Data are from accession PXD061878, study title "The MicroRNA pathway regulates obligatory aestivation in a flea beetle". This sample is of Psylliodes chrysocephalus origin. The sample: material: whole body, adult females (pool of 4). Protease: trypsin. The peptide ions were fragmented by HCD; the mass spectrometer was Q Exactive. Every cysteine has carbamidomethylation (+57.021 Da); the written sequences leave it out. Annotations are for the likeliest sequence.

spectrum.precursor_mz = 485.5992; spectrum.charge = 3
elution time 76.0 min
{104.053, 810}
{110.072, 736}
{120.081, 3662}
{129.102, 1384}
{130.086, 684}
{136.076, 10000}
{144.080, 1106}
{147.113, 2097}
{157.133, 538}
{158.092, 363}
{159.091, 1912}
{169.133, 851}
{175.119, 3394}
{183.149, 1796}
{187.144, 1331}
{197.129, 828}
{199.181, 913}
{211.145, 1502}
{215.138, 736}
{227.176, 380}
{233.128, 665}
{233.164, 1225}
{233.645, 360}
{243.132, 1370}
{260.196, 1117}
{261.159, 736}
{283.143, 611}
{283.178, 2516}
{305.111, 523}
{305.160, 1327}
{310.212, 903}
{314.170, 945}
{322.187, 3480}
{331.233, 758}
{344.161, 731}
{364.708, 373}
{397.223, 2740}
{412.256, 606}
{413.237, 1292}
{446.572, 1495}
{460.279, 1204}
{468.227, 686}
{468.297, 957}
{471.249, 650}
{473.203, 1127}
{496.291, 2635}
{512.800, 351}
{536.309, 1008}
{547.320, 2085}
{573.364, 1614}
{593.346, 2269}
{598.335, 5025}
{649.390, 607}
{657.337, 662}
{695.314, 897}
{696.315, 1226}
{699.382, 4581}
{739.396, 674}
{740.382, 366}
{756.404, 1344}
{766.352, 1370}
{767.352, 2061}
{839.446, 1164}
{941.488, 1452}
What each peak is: imm F (120.081) | imm Y (136.076) | y1-NH3 (158.092) | imm W (159.091) | a2 (169.133) | y1 (175.119) | internal PI-CO (183.149) | internal TL-CO (187.144) | b2 (197.129) | internal PI (211.145) | internal TL (215.138) | y3(2+) (243.132) | y2-NH3 (305.160) | b3 (310.212) | y2 (322.187) | internal PIW (397.223) | y3-NH3 (468.227) | a4 (468.297) | y7-H2O(2+) (471.249) | b4 (496.291) | b5 (593.346) | y4 (598.335) | internal PIWPY (657.337) | y5 (699.382) | b6 (756.404) | b7-H2O (839.446) | y7-H2O (941.488)
Proposed peptide: VPIWPYTLYFR
P(correct): 0.99
Calculated monoisotopic mass: 1453.7758 Da
Mass error: -0.0 ppm
Explained intensity: 61%
Backbone bonds with an ion: 9 of 10
Protein match: Chitin-binding type-2 domain-containing protein (PSYICH_LOCUS18, A0A9P0CEG6)
Location: 334-344